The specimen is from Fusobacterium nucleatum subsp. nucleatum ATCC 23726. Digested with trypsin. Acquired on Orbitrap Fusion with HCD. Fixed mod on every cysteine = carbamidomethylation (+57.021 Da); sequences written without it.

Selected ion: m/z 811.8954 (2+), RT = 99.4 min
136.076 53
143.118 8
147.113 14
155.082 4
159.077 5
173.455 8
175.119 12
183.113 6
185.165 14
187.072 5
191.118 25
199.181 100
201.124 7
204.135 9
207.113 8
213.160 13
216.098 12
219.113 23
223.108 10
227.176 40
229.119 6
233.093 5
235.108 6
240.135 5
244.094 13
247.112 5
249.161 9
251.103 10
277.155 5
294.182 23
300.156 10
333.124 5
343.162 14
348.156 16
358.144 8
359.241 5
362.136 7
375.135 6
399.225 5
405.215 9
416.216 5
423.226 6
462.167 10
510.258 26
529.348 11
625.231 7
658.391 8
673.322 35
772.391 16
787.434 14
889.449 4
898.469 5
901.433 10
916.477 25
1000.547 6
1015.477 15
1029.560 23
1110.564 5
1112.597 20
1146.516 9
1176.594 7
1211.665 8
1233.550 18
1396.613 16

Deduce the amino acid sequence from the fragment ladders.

The precursor at m/z 811.8954, charge 2+, has a neutral mass of 1621.776 Da.

y ladder, read from the C-terminal end, beginning with water plus a proton (19.018):
y1 147.113: +128.095 = K
y2 294.182: +147.069 = F
y3 423.226: +129.044 = E
y4 510.258: +87.032 = S
y5 673.322: +163.064 = Y
y6 772.391: +99.069 = V
y7 901.433: +129.042 = E
y8 1015.477: +114.044 = N
y9 1146.516: +131.039 = M
y10 1233.550: +87.034 = S
y11 1396.613: +163.063 = Y
Difference between MH+ and the last y ion: 226.17 = tentatively L/I + L/I

Sequence with mass gaps: <226.17>YSMNEVYSEFK.

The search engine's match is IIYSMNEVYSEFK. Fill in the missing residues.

226.17: II, 226.168 by calculation
Total: 1621.770 Da calculated, 1621.776 Da from the precursor.

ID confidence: 0.99
Peak labels:
147.113 y1+
294.182 y2+
423.226 y3+
510.258 y4+
673.322 y5+
772.391 y6+
901.433 y7+
1015.477 y8+
1146.516 y9+
1233.550 y10+
1396.613 y11+
227.176 b2+
277.155 y2-NH3+
405.215 y3-H2O+
199.181 a2+
201.124 int(EV-CO)
216.098 int(NE-CO)
223.108 int(YS-CO)
229.119 int(EV)
233.093 int(YS-H2O)
244.094 int(NE)
251.103 int(YS)
333.124 int(SMN)
343.162 int(NEV)
375.135 int(MNE)
462.167 int(SMNE)
136.076 Y immonium